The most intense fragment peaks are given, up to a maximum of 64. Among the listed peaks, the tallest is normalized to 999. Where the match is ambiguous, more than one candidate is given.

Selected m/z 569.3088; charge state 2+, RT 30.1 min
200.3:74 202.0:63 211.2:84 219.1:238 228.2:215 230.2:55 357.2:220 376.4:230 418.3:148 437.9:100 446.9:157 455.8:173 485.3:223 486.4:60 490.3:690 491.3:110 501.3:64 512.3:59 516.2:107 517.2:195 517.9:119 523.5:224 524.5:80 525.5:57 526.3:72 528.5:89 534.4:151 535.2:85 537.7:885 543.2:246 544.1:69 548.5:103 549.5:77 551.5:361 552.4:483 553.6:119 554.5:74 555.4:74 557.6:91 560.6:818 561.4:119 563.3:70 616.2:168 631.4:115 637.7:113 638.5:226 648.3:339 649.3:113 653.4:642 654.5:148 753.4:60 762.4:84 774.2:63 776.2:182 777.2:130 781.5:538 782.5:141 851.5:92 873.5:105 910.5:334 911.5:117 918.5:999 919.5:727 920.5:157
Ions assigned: y1 376.4, y2 490.3, y3 653.4, y4 781.5, y5 910.5, y5^2+ 455.8, y6^2+ 512.3, b2 228.2, b3 357.2, b4 485.3, b5 648.3, b6 762.4, b5-NH3 631.4, a2 200.3, parent-H2O^2+ 560.6, b4 M+1 486.4, y2 M+1 491.3, b5 M+1 649.3, y3 M+1 654.5, y4 M+1 782.5, y5 M+1 911.5
Best match: NLEQYNK(+229.16) (firm, 99%)
PTMs: a TMT 6/10/11-plex tag on K7; Formula: C47[13C]4H81N12[15N]O16; Precursor mass error: +0.1 ppm; Matched intensity: 41%; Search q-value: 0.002; Organism: Homo sapiens; Order not fixed by the main ion series: none

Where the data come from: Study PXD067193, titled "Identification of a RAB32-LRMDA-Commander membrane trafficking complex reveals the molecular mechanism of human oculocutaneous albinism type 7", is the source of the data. The material is from Homo sapiens. GFP-trap pulldowns from stably transduced cells; on-bead reduction, alkylation, trypsin digestion; TMT 10plex/TMTpro16 labelling, pooling, high-pH RP fractionation; nano-LC Orbitrap Fusion SPS-MS3 data-dependent acquisition; Proteome Discoverer quantification. Recorded for this sample: material: GFP-trap pulldown from cultured cells; treatment: GFP-trap pull-down; method: TMT 10plex, high-pH fractionated, SPS-MS3, Proteome Discoverer result file. For digestion, trypsin was used. Method used for fragmentation: CID. Low-resolution MS/MS; allow 0.5 m/z on fragment masses.